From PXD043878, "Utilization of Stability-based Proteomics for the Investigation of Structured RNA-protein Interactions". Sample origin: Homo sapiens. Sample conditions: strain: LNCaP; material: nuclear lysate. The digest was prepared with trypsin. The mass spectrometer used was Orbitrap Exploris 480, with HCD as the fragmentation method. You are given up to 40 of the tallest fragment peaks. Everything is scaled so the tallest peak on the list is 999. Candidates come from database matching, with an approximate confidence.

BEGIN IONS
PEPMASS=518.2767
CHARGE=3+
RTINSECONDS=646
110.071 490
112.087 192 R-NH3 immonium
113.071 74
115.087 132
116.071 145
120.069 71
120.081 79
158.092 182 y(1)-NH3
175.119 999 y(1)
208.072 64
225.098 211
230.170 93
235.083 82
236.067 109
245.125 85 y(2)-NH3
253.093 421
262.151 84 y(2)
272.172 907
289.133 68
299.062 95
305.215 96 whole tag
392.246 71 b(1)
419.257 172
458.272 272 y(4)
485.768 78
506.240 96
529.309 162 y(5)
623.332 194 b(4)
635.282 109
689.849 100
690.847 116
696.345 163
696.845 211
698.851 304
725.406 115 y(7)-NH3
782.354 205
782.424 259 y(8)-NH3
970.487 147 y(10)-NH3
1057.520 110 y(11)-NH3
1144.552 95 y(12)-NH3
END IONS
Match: (tmtpro)-SSSGMGGRAPVSR
Conf.: 99%
Other candidates: n/a
Share of listed intensity explained: 40% | Bonds covered: 6 of 12 | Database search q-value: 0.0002 | Protein: RNA-binding motif protein, X chromosome (RBMX, P38159) | Species: Homo sapiens | Neutral mass: 1551.808 Da